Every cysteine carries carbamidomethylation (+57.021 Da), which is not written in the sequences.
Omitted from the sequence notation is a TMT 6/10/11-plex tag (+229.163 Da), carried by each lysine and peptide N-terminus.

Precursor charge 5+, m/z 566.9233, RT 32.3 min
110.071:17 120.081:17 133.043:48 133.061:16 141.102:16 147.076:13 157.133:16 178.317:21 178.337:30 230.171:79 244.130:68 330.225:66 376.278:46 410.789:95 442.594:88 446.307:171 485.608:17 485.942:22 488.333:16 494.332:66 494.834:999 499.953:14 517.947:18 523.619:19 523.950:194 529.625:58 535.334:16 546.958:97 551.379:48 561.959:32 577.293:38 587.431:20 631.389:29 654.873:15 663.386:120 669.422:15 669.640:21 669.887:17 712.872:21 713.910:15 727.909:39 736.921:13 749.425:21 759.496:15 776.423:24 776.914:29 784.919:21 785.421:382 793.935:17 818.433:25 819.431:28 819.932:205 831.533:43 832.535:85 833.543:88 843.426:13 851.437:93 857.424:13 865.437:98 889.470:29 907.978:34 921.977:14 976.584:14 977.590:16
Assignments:
376.278: y1 +K
410.789: y3 2+ +SK
446.307: y4 2+ +A
494.834: y5 2+ +P
330.225: y5 3+
551.379: y6 2+ +L
631.389: y7 2+ +C
587.431: b1 +K
663.386: b8 2+
442.594: b8 3+
727.909: b9 2+ +E
485.608: b9 3+
785.421: b10 2+ +D
523.950: b10 3+
865.437: b11 2+ +C
577.293: b11 3+
921.977: b12 2+ +L
654.873: b8-NH3 2+
776.423: b10-H2O 2+
776.914: b10-NH3 2+
133.043: Imm-C(cam)
230.171: tag ion
485.942: b9 3+ isotope
Likeliest peptide: KPRPSEGDEDCLPASKK
Reliability: 99%
Could also be: none in contention
Error: -1.0 ppm
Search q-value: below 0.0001
From protein: Ribonuclease P protein subunit p30 (RPP30, P78346)
Taxon: Homo sapiens
Residues the ladder does not order: P2-D8, S15-K16

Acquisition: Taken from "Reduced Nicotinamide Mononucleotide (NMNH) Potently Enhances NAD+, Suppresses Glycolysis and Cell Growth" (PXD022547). In terms of species, the sample is from Homo sapiens. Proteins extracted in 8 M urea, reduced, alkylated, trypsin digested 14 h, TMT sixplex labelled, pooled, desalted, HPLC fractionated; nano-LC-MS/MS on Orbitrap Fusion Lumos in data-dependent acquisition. Sample conditions: material: cultured cells. The proteins had been digested by trypsin. The peptide ions were fragmented by HCD; the mass spectrometer was Orbitrap Fusion Lumos.